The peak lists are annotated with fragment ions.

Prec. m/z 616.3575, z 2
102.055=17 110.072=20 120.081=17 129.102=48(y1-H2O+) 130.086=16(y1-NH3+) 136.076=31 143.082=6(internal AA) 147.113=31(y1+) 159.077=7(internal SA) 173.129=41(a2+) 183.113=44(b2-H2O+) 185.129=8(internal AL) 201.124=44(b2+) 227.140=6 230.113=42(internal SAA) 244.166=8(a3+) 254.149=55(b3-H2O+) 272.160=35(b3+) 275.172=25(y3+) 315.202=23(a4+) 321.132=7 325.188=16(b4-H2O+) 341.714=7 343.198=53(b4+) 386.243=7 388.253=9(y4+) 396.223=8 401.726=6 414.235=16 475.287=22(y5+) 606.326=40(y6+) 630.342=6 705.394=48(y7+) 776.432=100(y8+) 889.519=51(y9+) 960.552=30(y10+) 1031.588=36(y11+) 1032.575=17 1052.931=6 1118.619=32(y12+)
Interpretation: ISAALAVMSLGAK (0.99)
PTMs: none
Molecular formula: C54H98N14O16S
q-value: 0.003
Neutral mass: 1230.700 Da
Termini: one end was not made by the enzyme
Order not shown by the fragments: G11-A12

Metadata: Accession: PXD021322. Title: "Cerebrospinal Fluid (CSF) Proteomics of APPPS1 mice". The analysed material came from Mus musculus. Experimental condition: material: cerebrospinal fluid; time: adult. Protease used: trypsin. Run on Q Exactive, fragmented with HCD.